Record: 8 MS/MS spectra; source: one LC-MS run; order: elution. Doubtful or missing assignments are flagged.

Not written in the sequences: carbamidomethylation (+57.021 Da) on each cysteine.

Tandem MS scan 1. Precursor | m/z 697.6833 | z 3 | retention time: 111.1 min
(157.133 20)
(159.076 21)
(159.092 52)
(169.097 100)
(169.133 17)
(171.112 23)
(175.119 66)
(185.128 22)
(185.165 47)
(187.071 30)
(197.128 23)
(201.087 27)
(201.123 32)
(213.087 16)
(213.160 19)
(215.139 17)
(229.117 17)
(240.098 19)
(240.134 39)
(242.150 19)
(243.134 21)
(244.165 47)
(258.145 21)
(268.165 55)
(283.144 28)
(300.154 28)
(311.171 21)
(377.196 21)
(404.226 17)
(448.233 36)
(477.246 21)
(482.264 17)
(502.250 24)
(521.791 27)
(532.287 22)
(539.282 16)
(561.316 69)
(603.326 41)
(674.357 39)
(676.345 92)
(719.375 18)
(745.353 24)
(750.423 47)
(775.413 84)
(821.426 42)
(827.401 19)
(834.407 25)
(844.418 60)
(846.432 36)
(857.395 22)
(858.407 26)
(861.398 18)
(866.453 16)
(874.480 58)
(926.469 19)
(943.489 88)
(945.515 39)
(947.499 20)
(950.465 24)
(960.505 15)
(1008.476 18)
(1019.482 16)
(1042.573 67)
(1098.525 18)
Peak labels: {"175.12": "y1+", "404.23": "y4+", "532.29": "y5+", "603.33": "y6+", "674.36": "y7+", "821.43": "y8+", "950.47": "y9+", "187.07": "b2+", "300.15": "b3+", "866.45": "b9-H2O+", "159.08": "a2+"}
Peptide call: GELGETALLEQEFAAQTGAR (fairly confident)
Cleavages seen: 9 of 19

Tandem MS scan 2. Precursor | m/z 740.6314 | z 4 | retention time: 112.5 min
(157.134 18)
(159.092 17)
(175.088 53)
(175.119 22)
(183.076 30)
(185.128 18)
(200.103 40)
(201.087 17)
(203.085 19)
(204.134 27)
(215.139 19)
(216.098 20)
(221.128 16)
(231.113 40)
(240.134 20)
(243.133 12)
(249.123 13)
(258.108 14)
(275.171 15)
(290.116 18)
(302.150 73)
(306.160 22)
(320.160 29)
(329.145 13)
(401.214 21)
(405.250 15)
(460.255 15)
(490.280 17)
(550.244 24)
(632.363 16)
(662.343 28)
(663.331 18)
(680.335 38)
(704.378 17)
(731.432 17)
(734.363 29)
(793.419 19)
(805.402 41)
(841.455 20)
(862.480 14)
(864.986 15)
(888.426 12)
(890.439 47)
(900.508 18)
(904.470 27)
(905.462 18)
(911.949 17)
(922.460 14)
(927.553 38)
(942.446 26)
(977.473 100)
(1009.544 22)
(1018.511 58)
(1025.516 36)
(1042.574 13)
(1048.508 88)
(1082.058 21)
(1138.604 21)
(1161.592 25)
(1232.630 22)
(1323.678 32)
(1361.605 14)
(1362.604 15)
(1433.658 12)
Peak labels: {"632.36": "y5+", "731.43": "y6+", "927.55": "y8+", "1042.57": "y9+", "550.24": "b5+", "663.33": "b6+", "734.36": "b7+", "805.40": "b8+", "904.47": "b9+", "1018.51": "b10+"}
Peptide call: [-17.0265]-QVAMHIAAVNPAALSEAEMDPVVVEKEK (fairly confident)
Cleavages seen: 10 of 27

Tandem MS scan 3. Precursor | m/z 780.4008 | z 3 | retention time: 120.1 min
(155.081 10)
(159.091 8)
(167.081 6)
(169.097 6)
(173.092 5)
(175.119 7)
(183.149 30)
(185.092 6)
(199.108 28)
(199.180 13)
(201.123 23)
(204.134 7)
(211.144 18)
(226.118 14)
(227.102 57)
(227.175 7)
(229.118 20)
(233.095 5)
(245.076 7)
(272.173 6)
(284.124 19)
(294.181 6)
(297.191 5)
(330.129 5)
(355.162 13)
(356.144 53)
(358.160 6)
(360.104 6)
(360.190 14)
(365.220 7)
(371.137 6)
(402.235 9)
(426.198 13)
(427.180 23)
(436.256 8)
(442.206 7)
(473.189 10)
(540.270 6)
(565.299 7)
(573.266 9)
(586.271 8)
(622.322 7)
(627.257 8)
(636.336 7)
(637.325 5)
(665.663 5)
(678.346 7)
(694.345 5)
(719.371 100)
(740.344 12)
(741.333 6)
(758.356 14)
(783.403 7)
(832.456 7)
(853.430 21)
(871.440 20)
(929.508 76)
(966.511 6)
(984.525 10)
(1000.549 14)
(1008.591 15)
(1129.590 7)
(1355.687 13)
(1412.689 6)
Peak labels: {"294.18": "y2+", "365.22": "y3+", "436.26": "y4+", "565.30": "y5+", "622.32": "y6+", "719.37": "y7+", "360.19": "y7++", "832.46": "y8+", "929.51": "y9+", "1000.55": "y10+", "1129.59": "y11+", "1355.69": "y13+", "678.35": "y13++", "227.18": "b2+", "586.27": "b5+", "871.44": "b8+", "984.53": "b9+", "853.43": "b8-H2O+", "966.51": "b9-H2O+", "199.18": "a2+", "284.12": "int. PGE", "330.13": "int. EEA", "355.16": "int. PGEA", "356.14": "int. PEE", "358.16": "int. DEL", "360.10": "int. DDE", "426.20": "int. PGEAA", "427.18": "int. PEEA", "473.19": "int. LDDE", "573.27": "int. PGEAAF"}
Peptide call: LLDDELTALPEEAPLPGEAAFK (fairly confident)
Cleavages seen: 14 of 21

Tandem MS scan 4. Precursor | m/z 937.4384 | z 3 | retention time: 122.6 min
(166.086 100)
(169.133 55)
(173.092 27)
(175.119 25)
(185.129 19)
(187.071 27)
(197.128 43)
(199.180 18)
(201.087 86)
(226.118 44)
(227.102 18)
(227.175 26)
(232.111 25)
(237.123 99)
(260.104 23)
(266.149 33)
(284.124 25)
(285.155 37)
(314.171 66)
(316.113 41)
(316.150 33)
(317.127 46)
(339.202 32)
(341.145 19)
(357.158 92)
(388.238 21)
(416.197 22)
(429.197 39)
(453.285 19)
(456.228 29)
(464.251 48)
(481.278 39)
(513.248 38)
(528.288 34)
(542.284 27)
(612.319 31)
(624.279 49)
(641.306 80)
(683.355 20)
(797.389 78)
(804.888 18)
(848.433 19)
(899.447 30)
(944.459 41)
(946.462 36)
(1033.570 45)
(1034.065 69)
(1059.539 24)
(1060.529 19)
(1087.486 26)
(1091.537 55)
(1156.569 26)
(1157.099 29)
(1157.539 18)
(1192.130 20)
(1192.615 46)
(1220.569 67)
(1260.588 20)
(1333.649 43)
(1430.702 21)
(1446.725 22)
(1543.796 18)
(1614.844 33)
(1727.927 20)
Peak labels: {"166.09": "y1+", "237.12": "y2+", "848.43": "y8+", "285.16": "b3+", "481.28": "b5+", "641.31": "b6+", "1087.49": "b10+", "464.25": "b5-NH3+", "624.28": "b6-NH3+", "453.29": "a5+", "284.12": "int. PEG", "317.13": "int. CVG", "357.16": "int. PVC", "416.20": "int. VCVG", "456.23": "int. PVCV", "513.25": "int. PVCVG", "612.32": "int. PVCVGV"}
Peptide call: LGNPVCPEGYSLSATETGEPVCVGVAF (fairly confident)
Cleavages seen: 7 of 26
Likely also present: AEILAMDPQIIALENKISVEQDAAAR/3 at m/z 937.16, with y1+ 175.12, b2+ 201.09, b3+ 314.17, y9+ 946.46, y10+ 1059.54, y14+ 1543.80, y15+ 1614.84, y16+ 1727.93

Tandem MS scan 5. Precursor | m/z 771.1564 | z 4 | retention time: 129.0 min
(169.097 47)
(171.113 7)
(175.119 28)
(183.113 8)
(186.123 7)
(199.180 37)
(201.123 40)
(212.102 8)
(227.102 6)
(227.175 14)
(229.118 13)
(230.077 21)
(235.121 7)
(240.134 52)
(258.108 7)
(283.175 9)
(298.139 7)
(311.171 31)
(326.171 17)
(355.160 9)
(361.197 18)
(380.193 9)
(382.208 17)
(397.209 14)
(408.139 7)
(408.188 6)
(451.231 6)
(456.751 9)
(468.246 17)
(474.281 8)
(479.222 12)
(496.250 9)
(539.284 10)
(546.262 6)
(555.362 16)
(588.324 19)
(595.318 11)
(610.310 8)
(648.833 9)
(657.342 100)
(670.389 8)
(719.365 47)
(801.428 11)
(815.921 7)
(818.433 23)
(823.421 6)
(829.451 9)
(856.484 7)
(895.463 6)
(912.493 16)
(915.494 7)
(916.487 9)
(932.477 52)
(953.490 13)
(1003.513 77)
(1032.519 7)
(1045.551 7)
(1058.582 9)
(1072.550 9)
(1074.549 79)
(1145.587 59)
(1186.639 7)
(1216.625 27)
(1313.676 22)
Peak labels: {"175.12": "y1+", "555.36": "y5+", "670.39": "y6+", "801.43": "y7+", "1045.55": "y9+", "227.18": "b2+", "199.18": "a2+"}
Peptide call: LIEVDYEVLPHVTDVDKAMLMDAPVIR (tentative)
Likely also present: DLPAAAANVMNLWR/2 at m/z 771.40, with b2+ 229.12, b3+ 326.17, y2+ 361.20, b4+ 397.21, b5+ 468.25, y3+ 474.28, b6+ 539.28, y4+ 588.32, y5+ 719.37, y6+ 818.43, y7+ 932.48, y8+ 1003.51, y9+ 1074.55, y10+ 1145.59, y11+ 1216.63, y12+ 1313.68

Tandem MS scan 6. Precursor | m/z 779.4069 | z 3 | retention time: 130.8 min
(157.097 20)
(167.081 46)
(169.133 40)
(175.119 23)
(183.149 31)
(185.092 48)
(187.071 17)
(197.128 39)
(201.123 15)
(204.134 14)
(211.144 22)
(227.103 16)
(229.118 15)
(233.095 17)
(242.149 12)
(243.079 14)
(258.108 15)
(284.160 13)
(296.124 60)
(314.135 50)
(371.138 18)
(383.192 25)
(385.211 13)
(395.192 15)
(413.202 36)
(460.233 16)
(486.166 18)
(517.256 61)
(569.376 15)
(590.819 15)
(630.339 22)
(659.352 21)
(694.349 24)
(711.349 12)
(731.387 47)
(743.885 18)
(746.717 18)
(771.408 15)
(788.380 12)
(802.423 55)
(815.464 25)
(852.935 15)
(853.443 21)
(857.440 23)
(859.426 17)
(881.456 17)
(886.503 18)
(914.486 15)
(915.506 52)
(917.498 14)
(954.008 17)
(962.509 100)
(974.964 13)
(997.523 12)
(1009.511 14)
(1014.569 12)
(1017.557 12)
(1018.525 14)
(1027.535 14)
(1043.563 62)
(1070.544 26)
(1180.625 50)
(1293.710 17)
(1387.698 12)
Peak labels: {"175.12": "y1+", "460.23": "y4+", "517.26": "y5+", "630.34": "y6+", "731.39": "y7+", "802.42": "y8+", "915.51": "y9+", "1043.56": "y10+", "1180.63": "y11+", "590.82": "y11++", "1293.71": "y12+", "857.44": "y16++", "962.51": "y18++", "1070.54": "y20++", "197.13": "b2+", "284.16": "b3+", "413.20": "b4+", "711.35": "b13++", "1018.53": "y19-NH3++", "395.19": "b4-H2O+", "169.13": "a2+", "385.21": "a4+", "157.10": "int. PS-CO", "167.08": "int. PS-H2O", "183.15": "int. PL-CO", "185.09": "int. PS", "211.14": "int. PL", "227.10": "int. EP", "242.15": "int. QL", "296.12": "int. PSE-H2O", "314.14": "int. PSE", "383.19": "int. PLGD"}
Peptide call: VPSEPLGDTFLHQLATLGPMGR (confident)
Cleavages seen: 14 of 21

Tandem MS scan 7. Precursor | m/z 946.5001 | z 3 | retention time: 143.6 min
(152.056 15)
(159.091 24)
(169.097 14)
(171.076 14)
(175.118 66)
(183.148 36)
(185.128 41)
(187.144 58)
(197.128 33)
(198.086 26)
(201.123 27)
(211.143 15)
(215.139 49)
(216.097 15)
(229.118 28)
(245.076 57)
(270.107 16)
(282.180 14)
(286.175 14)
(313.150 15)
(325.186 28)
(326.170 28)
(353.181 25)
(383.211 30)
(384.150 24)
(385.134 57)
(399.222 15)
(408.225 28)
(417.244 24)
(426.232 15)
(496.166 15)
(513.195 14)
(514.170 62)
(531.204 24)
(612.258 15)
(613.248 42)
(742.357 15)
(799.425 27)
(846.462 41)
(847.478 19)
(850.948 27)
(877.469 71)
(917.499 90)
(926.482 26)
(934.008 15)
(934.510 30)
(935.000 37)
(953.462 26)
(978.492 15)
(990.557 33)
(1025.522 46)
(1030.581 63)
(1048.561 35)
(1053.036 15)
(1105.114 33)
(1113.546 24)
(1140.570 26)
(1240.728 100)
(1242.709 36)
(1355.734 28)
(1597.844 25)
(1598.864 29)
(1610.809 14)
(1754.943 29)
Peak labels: {"175.12": "y1+", "417.24": "y3+", "846.46": "y7+", "917.50": "y8+", "1030.58": "y9+", "1240.73": "y11+", "1597.84": "y14+", "799.43": "y14++", "877.47": "y16++", "934.01": "y17++", "990.56": "y18++", "216.10": "b2+", "531.20": "b5+", "198.09": "b2-H2O+", "270.11": "b3-NH3+", "384.15": "b4-H2O+", "385.13": "b4-NH3+", "513.20": "b5-H2O+", "514.17": "b5-NH3+", "612.26": "b6-H2O+", "613.25": "b6-NH3+", "953.46": "b9-H2O+", "183.15": "int. PI-CO", "185.13": "int. LA", "201.12": "int. EV-CO", "211.14": "int. PI", "229.12": "int. EV", "245.08": "int. DE", "286.18": "int. LAT", "325.19": "int. NPI", "399.22": "int. DLLG", "934.51": "y17++ iso1"}
Peptide call: QSADEVLDLLGVENNPILATAKELER (fairly confident)
Cleavages seen: 12 of 25

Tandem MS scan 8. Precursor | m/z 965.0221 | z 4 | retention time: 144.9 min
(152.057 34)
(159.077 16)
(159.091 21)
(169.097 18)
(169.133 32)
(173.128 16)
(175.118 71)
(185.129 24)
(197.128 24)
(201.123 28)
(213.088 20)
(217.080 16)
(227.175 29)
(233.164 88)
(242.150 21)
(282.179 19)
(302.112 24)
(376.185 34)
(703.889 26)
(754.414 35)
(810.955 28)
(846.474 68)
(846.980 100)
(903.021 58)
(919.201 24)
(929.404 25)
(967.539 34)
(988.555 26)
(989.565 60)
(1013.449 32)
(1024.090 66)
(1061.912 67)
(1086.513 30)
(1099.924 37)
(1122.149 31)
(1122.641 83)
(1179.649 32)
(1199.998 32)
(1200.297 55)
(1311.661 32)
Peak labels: {"175.12": "y1+", "703.89": "y14++", "754.41": "y15++", "810.96": "y16++", "846.47": "y17++", "903.02": "y18++", "967.54": "y19++", "1024.09": "y20++", "1122.15": "y22++", "1179.65": "y23++", "376.19": "b3+", "233.16": "a2+", "242.15": "int. ALG", "159.09": "W immonium", "846.98": "y17++ iso1"}
Peptide call: FIDWLAENDPAKVDPVIEIAITPNRPDALGVAGIAR (fairly confident)
Cleavages seen: 11 of 35

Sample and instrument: The study covers Alteromonas macleodii and Ruegeria pomeroyi DSS-3. The sample: strain: DSS-3; material: cells; medium: glucose + acetate. The peptides come from proteins digested with trypsin. Source instrument: Orbitrap Fusion.